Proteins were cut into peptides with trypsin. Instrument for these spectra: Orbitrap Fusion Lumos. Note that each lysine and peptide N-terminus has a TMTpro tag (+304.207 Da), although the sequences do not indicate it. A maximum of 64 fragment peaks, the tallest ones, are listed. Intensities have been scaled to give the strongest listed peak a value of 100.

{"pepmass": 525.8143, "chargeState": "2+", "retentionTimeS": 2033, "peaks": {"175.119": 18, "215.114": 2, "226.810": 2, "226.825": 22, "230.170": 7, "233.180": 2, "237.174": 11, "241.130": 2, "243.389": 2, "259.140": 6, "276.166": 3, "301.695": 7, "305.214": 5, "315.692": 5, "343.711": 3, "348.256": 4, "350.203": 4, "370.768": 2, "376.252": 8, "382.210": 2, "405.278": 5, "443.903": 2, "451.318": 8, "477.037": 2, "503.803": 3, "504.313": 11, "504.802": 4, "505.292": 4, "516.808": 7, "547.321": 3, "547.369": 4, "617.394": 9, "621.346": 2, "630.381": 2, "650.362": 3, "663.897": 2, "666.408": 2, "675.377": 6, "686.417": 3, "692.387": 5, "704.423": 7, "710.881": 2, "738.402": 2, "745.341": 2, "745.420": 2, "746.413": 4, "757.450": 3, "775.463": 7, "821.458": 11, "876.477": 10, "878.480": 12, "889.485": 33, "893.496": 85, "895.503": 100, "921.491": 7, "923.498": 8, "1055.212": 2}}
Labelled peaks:
| m/z | ion |
|---|---|
| 175.119 | y(1) +R |
| 276.166 | y(2) +T |
| 547.321 | y(5) +LSA |
| 675.377 | y(6) +Q |
| 376.252 | b(1) +A |
| 504.313 | b(2) +Q |
| 617.394 | b(3) +L |
| 704.423 | b(4) +S |
| 775.463 | b(5) +A |
| 259.140 | y(2)-17 |
| 686.417 | b(4)-18 |
| 757.450 | b(5)-18 |
| 348.256 | a(1) |
| 516.808 | prec-18^2 |
| 305.214 | tag ion |
Peptide candidates:
  AQLSATR | 99%
Modifications: only the fixed ones
Molecular formula: C38[13C]7H80N12[15N]2O14
Precursor mass error: -1.3 ppm
Bonds covered: 6 of 6
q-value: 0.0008
Residues the ladder does not order: none